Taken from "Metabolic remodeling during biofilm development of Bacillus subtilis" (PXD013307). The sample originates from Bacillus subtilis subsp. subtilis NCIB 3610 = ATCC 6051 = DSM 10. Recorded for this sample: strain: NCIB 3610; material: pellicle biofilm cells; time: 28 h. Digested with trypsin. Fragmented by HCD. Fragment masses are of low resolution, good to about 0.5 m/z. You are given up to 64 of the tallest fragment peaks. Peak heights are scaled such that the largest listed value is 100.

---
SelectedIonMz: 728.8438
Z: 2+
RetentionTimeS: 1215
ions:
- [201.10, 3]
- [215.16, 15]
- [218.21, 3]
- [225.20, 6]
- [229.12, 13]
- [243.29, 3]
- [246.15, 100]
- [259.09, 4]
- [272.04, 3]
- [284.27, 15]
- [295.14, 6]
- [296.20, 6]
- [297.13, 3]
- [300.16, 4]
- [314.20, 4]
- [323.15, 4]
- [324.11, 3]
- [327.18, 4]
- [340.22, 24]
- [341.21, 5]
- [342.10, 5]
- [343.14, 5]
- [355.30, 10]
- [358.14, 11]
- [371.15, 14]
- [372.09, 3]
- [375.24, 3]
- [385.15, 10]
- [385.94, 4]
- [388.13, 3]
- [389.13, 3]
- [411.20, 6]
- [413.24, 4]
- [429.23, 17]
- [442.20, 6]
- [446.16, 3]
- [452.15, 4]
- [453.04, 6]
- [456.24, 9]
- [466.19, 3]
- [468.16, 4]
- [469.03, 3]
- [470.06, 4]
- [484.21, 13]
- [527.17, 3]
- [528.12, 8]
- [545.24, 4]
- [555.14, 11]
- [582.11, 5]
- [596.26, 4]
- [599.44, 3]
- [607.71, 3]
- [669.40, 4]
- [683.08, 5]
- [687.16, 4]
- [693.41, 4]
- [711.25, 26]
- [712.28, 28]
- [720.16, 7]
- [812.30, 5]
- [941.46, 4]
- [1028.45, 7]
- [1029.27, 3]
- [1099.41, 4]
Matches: {"ELDASETDKYSAK": "99%"}
Modified residues: none | Chemical formula: C61H97N15O26 | Calculated mass: 1455.6729 Da | Error: +0.1 ppm | Backbone bonds with an ion: 9 of 12 | Source protein: SPbeta prophage-derived uncharacterized lipoprotein YokB (yokB, O32005) | Observed mass: 1455.673 Da
Peak assignments: 201.10 = y2-NH3 | 215.16 = a2 | 218.21 = y2 | 225.20 = b2-H2O | 243.29 = b2 | 340.22 = b3-H2O | 358.14 = b3 | 411.20 = b4-H2O | 429.23 = b4 | 468.16 = y4 | 596.26 = y5 | 693.41 = y6-H2O | 711.25 = y6 | 812.30 = y7 | 941.46 = y8 | 1028.45 = y9 | 1029.27 = y9 isotope | 1099.41 = y10